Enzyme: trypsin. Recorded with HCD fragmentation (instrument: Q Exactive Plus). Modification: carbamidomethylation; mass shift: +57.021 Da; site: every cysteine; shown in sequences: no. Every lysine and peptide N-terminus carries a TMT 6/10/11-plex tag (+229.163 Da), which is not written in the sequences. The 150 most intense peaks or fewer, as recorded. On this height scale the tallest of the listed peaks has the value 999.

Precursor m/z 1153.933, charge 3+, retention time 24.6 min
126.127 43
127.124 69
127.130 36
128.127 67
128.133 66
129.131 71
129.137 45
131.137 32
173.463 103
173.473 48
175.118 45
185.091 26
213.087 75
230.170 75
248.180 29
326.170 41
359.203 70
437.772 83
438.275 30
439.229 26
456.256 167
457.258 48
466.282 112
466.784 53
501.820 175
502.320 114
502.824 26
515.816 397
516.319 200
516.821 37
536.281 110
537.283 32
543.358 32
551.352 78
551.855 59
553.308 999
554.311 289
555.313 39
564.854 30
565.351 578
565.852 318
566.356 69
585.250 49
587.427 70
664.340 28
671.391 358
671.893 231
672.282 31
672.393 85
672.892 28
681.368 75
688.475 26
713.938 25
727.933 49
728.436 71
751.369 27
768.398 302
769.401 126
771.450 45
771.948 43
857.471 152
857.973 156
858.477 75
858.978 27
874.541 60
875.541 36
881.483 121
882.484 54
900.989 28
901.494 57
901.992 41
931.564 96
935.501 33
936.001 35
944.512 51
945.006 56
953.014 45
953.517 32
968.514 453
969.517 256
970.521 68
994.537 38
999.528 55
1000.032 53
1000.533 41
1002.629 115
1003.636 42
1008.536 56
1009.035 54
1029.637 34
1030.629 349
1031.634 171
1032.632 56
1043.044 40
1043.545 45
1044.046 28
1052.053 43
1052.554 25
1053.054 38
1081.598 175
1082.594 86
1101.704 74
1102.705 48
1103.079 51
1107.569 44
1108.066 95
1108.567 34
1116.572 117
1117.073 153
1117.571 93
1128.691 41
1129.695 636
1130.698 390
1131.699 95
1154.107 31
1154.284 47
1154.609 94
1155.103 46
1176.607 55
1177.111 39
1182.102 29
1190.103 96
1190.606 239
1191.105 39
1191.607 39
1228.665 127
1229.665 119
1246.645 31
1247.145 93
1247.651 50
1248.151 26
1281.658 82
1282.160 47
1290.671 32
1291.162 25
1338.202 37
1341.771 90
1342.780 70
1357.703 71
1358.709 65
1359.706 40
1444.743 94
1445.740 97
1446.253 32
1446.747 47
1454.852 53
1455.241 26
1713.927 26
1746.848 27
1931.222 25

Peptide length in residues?
29 residues.

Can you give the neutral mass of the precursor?
Using (m/z − 1.00728) × 3, the mass is 3458.777 Da.

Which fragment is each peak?
175.118 y1 | 359.203 y3 | 456.256 y4 | 553.308 y5 | 681.368 y6 | 768.398 y7 | 881.483 y8 | 968.514 y9 | 1081.598 y10 | 1228.665 y11 | 1357.703 y12 | 1444.743 y13 | 1746.848 y16 | 587.427 b1 | 688.475 b2 | 874.541 b4 | 437.772 b4++ | 931.564 b5 | 466.282 b5++ | 1030.629 b6 | 515.816 b6++ | 1129.695 b7 | 565.351 b7++ | 1341.771 b9 | 671.391 b9++ | 1454.852 b10 | 727.933 b10++ | 771.450 b11++ | 1713.927 b13 | 857.471 b13++ | 900.989 b14++ | 944.512 b15++ | 1008.536 b16++ | 1052.053 b17++ | 1116.572 b18++ | 1190.103 b19++ | 1246.645 b20++ | 439.229 y4-NH3 | 536.281 y5-NH3 | 664.340 y6-NH3 | 751.369 y7-NH3 | 935.501 b15-H2O++ | 999.528 b16-H2O++ | 1043.044 b17-H2O++ | 1107.569 b18-H2O++ | 1108.066 b18-NH3++ | 1281.658 b21-NH3++ | 1338.202 b22-NH3++ | 1445.740 b24-NH3++ | 1002.629 a6 | 1101.704 a7 | 185.091 int. PS | 213.087 int. PD | 326.170 int. PDL | 585.250 int. PDLSGD | 230.170 whole tag | 126.127 reporter ion | 127.124 reporter ion | 127.130 reporter ion | 128.127 reporter ion | 128.133 reporter ion | 129.131 reporter ion | 129.137 reporter ion | 131.137 reporter ion | 438.275 b4++ isotope | 457.258 y4 isotope | 466.784 b5++ isotope | 516.319 b6++ isotope | 516.821 b6++ 2nd isotope | 537.283 y5-NH3 isotope | 554.311 y5 isotope | 555.313 y5 2nd isotope | 565.852 b7++ isotope | 566.356 b7++ 2nd isotope | 671.893 b9++ isotope | 672.393 b9++ 2nd isotope | 672.892 b9++ 3rd isotope | 728.436 b10++ isotope | 769.401 y7 isotope | 771.948 b11++ isotope | 857.973 b13++ isotope | 858.477 b13++ 2nd isotope | 858.978 b13++ 3rd isotope | 875.541 b4 isotope | 882.484 y8 isotope | 901.494 b14++ isotope | 901.992 b14++ 2nd isotope | 936.001 b15-H2O++ isotope | 945.006 b15++ isotope | 969.517 y9 isotope | 970.521 y9 2nd isotope | 1000.032 b16-H2O++ isotope | 1000.533 b16-H2O++ 2nd isotope | 1003.636 a6 isotope | 1009.035 b16++ isotope | 1031.634 b6 isotope | 1032.632 b6 2nd isotope | 1043.545 b17-H2O++ isotope | 1044.046 b17-H2O++ 2nd isotope | 1052.554 b17++ isotope | 1053.054 b17++ 2nd isotope | 1082.594 y10 isotope | 1102.705 a7 isotope | 1108.567 b18-NH3++ isotope | 1117.073 b18++ isotope | 1117.571 b18++ 2nd isotope | 1130.698 b7 isotope | 1131.699 b7 2nd isotope | 1190.606 b19++ isotope | 1191.105 b19++ 2nd isotope | 1191.607 b19++ 3rd isotope | 1229.665 y11 isotope | 1282.160 b21-NH3++ isotope | 1342.780 b9 isotope | 1358.709 y12 isotope | 1359.706 y12 2nd isotope | 1446.253 b24-NH3++ isotope | 1446.747 b24-NH3++ 2nd isotope

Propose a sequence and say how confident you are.
#1 KTGEGVVPDLSGDSSQSEFISISQPPPSR - confident, 99%

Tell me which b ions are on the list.
b1, b2, b4, b5, b6, b7, b9, b10, b11, b13, b14, b15, b16, b17, b18, b19 and b20.

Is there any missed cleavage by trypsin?
1 missed: after K1.

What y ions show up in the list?
y1, y3, y4, y5, y6, y7, y8, y9, y10, y11, y12, y13 and y16.

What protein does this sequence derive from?
Putative TATA binding protein interacting protein (CTHT_0027780, G0S784, Chaetomium thermophilum), residues 455 to 483.